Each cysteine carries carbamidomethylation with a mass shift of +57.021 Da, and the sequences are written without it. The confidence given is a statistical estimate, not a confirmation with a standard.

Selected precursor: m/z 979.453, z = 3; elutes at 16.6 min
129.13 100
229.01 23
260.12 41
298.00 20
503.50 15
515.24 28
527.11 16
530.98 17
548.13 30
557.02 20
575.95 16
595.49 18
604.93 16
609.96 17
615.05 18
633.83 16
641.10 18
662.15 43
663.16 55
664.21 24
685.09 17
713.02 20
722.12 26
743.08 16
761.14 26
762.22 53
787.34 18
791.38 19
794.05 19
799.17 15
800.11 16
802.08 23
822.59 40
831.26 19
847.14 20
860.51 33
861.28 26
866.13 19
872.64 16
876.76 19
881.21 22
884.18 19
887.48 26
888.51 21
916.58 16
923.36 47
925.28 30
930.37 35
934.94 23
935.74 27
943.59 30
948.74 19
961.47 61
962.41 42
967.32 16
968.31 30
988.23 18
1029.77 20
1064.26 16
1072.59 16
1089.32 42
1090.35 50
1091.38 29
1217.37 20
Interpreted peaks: y1-H2O (129.13) | y2 (260.12) | y5 (548.13) | y6 (662.15) | b6 (685.09) | y7 (761.14) | b18(2+) (831.26) | y8 (860.51) | y9 (961.47) | y9 isotope (962.41) | y11 (1089.32) | y13 (1217.37)
Best match: KMPPCATSADEAGSGGGSGGAGATVVNNSSLK via the M+1 peak - 0.40; alternatively KMPPCATSADEAGSGGGSGGAGATVVN(+0.98)NSSLK - 0.30; alternatively another sequence or form - 0.30
The 1 Da shift has two readings: isotope or deamidation.

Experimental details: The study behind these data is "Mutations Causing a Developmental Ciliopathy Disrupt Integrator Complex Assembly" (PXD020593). The study covers Drosophila melanogaster and Homo sapiens. The sample: strain: S2. Proteins were cut into peptides with trypsin. Instrument | Orbitrap Fusion. The fragment scans are low resolution (about ±0.5 m/z).